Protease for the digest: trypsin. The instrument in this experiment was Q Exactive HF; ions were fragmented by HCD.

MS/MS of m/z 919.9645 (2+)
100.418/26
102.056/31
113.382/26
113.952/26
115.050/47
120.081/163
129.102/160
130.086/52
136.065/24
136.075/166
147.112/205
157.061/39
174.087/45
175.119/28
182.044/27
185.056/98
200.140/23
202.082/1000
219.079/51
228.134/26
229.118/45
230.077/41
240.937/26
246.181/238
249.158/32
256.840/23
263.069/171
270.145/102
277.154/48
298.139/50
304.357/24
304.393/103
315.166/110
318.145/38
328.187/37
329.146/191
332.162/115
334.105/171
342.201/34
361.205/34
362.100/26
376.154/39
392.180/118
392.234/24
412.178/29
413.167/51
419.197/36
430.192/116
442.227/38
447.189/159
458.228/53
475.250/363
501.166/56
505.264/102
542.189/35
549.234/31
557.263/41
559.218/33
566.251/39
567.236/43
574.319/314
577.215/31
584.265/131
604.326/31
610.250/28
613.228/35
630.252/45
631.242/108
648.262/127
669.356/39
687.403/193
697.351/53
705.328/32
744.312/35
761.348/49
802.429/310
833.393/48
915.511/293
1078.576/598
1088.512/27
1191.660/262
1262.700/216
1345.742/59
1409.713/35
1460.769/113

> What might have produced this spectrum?
SNLDM[+15.9949]ALYIDIVNDVK
Estimated probability: 99%

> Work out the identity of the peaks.
129.102 [y1-H2O], 130.086 [y1-NH3], 136.075 [immonium Y], 147.112 [y1], 174.087 [a2], 185.056 [b2-NH3], 200.140 [int NL-CO], 202.082 [b2], 219.079 [int M[+15.9949]A], 228.134 [int NL], 229.118 [int LD], 230.077 [int ND], 246.181 [y2], 249.158 [int LY-CO], 263.069 [int DM[+15.9949]], 277.154 [int LY], 298.139 [b3-NH3], 315.166 [b3], 328.187 [int DIV], 329.146 [int VND], 332.162 [int M[+15.9949]AL], 334.105 [int DM[+15.9949]A], 342.201 [int IDI], 361.205 [y3], 376.154 [int LDM[+15.9949]], 392.180 [int YID], 412.178 [b4-H2O], 413.167 [b4-NH3], 430.192 [b4], 442.227 [int DIVN], 447.189 [int LDM[+15.9949]A], 458.228 [y4-NH3], 475.250 [y4], 505.264 [int LYID], 559.218 [b5-H2O], 574.319 [y5], 584.265 [b6-CH4SO], 630.252 [b6-H2O], 631.242 [b6-NH3], 648.262 [b6], 687.403 [y6], 697.351 [b7-CH4SO], 761.348 [b7], 802.429 [y7], 915.511 [y8], 1078.576 [y9], 1191.660 [y10], 1262.700 [y11], 1345.742 [y12-CH4SO], 1460.769 [y13-CH4SO]

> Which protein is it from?
Phosphoribulokinase (PCOR1329_LOCUS57374, A0ABN9VHB7, Prorocentrum cordatum), residues 284 to 299.